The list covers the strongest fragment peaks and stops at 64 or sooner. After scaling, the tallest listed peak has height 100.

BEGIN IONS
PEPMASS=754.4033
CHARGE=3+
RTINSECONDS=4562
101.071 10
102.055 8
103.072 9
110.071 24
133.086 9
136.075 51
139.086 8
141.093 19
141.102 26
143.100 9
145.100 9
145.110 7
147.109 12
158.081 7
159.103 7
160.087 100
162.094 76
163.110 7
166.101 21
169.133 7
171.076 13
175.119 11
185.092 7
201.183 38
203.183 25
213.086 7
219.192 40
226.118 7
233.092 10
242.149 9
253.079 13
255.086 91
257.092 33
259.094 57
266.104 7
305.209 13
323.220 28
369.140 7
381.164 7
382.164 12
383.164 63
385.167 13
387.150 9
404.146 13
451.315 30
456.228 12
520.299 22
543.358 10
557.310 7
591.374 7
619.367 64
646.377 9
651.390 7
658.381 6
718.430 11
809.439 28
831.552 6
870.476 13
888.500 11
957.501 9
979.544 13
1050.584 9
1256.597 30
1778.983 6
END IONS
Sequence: [iTRAQ8plex]-GTGVVTSVPSDSPDDIAALR
Estimated probability: 0.90
Also possible: -
Formula: C89[13C]7H161N26[15N]O35
Calculated monoisotopic mass: 2260.1854 Da
Error: +1.2 ppm
Matched intensity: 16%
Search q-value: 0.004
Source protein: Leucine--tRNA ligase, cytoplasmic (LARS1, Q9P2J5)
Protein positions: 385-404
Species: Homo sapiens
Residues the ladder does not order: G1-G3, T6-V8, P9-D11, P13-D14, I16-L19
Explained peaks: y_1 +R (175.119), y_5 (543.358), y_6 +D (658.381), y_8 +PD (870.476), y_9 +S (957.501), y_12 +PSD (1256.597), b_3 +[iTRAQ8plex]-GTG (520.299), b_4 +V (619.367), b_5 +V (718.430), b_7-H2O (888.500), a_4 (591.374), tag ion (305.209)

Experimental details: In terms of species, the sample is from Homo sapiens. Sample conditions: material: uterosacral ligament connective tissue. Digestion protease: trypsin. For these measurements the instrument was Q Exactive.